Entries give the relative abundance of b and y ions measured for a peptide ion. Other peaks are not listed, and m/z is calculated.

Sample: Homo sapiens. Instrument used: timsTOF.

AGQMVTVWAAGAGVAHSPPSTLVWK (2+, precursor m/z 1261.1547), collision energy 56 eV
333.192 86 y2
487.233 61 b5
588.281 95 b6
687.349 100 b7
830.477 70 y7
873.429 60 b8
927.530 67 y8
944.466 52 b9
1014.562 77 y9
1015.503 96 b10
1072.524 55 b11
1200.583 64 b13
1222.658 26 y11
1370.688 65 b15
1506.806 50 y15
1577.844 59 y16
1648.881 48 y17

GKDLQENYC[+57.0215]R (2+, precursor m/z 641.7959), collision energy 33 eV
301.151 37 b3
612.256 34 y4
671.336 50 b6
741.298 68 y5
869.357 100 y6
982.441 41 y7
1097.468 31 y8
1108.473 51 b9

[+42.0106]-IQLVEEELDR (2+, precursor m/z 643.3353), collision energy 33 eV
284.160 34 b2
290.146 45 y2
397.245 30 b3
403.230 64 y3
496.313 18 b4
532.273 19 y4
625.356 31 b5
661.315 30 y5
754.398 38 b6
790.358 41 y6
889.426 88 y7
1002.510 100 y8
1130.569 36 y9

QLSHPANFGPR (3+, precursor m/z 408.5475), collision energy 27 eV
242.150 20 b2
272.172 19 y2
329.182 18 b3
329.193 48 y3
379.701 24 y7++
448.225 33 b8++
448.230 42 y8++
476.262 10 y4
548.288 24 y10++
563.294 13 b5
590.305 25 y5
634.331 17 b6
661.342 100 y6
758.394 17 y7
895.453 8 y8

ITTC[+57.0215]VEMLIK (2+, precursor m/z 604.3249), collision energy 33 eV
260.197 18 y2
373.281 35 y3
476.217 49 b4
504.321 27 y4
633.364 15 y5
732.432 29 y6
892.463 13 y7
993.511 100 y8
1094.558 31 y9

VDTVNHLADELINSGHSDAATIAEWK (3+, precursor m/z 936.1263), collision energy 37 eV
316.150 49 b3
333.192 46 y2
415.219 24 b4
529.262 58 b5
604.301 84 b11++
614.801 66 y11++
666.321 42 b6
717.865 60 b13++
743.850 78 y14++
818.441 39 y7
850.442 29 b8
889.478 53 y8
921.455 34 y17++
959.451 44 b18++
965.469 27 b9
978.969 42 y18++
994.969 100 b19++
1004.505 38 y9
1014.487 77 y19++
1071.029 43 y20++
1139.559 31 y21++
1173.072 31 b23++
1196.580 32 y22++
1207.595 42 b11
1237.593 76 b24++
1486.692 34 y14

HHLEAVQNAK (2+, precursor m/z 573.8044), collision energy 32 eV
275.125 96 b2
332.193 30 y3
388.209 42 b3
460.251 53 y4
517.252 16 b4
559.320 28 y5
588.289 42 b5
630.357 31 y6
687.357 40 b6
759.400 70 y7
815.416 14 b7
872.484 100 y8
929.459 26 b8
1000.496 11 b9
1009.543 50 y9

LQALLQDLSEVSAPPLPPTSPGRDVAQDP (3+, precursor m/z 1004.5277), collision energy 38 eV
242.150 21 b2
529.262 100 y5
1041.496 35 y10
1142.544 16 y11
1239.596 12 y12
1242.161 72 b24++
1350.198 12 y26++
1385.717 68 y27++

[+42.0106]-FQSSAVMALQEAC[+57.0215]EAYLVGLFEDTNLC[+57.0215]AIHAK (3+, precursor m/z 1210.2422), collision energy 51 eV
318.145 37 b2
405.177 65 b3
539.330 31 y5
563.246 54 b5
662.314 28 b6
699.361 14 y6
709.840 100 y12++
766.382 46 y13++
793.355 18 b7
794.893 52 y14++
844.427 55 y15++
864.392 22 b8
1018.020 39 y18++
1198.075 26 y21++
1262.596 21 y22++
1271.605 27 y11
1326.625 25 y23++
1383.167 30 y24++
1418.673 40 y12
1418.686 38 y25++
1484.206 27 y26++
1533.740 19 y27++
1569.259 17 y28++
1656.291 28 y30++

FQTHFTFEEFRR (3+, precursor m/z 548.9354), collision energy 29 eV
276.134 81 b2
304.169 73 y4++
377.182 39 b3
492.749 54 y7++
566.283 62 y8++
634.812 48 y9++
685.336 100 y10++
736.374 27 y5
749.365 81 y11++
762.357 43 b6
883.442 35 y6
984.490 26 y7

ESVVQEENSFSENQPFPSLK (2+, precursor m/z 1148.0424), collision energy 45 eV
347.229 58 y3
415.219 27 b4
444.282 82 y4
672.320 100 b6
688.403 38 y6
801.362 38 b7
816.461 18 y7
915.405 22 b8
930.504 39 y8
1002.437 55 b9
1059.547 19 y9
1146.579 37 y10
1149.506 42 b10
1236.538 45 b11
1494.722 26 y13
1607.682 20 b14
1623.765 38 y14

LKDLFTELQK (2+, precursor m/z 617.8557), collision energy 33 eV
242.186 28 b2
275.171 11 y2
357.213 60 b3
388.255 80 y3
470.297 35 b4
517.298 84 y4
617.366 26 b5
618.346 41 y5
765.414 43 y6
847.456 52 b7
878.498 100 y7
960.540 30 b8
993.525 66 y8
1088.599 22 b9
1121.620 52 y9